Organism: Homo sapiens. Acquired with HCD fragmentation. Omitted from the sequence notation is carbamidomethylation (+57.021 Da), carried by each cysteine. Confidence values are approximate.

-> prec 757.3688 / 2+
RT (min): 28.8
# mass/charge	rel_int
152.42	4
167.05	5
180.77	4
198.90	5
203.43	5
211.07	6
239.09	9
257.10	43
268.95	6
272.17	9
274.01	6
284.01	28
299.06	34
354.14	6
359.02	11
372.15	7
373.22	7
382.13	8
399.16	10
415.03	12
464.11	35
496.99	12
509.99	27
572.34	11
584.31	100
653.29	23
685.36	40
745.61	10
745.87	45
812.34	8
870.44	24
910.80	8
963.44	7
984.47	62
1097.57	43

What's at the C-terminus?
That is arginine (R).

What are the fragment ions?
ion	m/z
y2 +PR	272.17
y3 +T	373.22
y5 +PN	584.31
y6 +T	685.36
y8 +NA	870.44
y9 +N	984.47
y10 +L	1097.57
b5-H2O	399.16
b9-NH3	812.34

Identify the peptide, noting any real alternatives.
* SGNSALNNATPNTPR: firm

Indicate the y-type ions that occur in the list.
y2, y3, y5, y6, y8, y9 and y10.

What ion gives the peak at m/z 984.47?
The ion at m/z 984.47 is y9, corresponding to the last 9 residues (NNATPNTPR), charge 1+.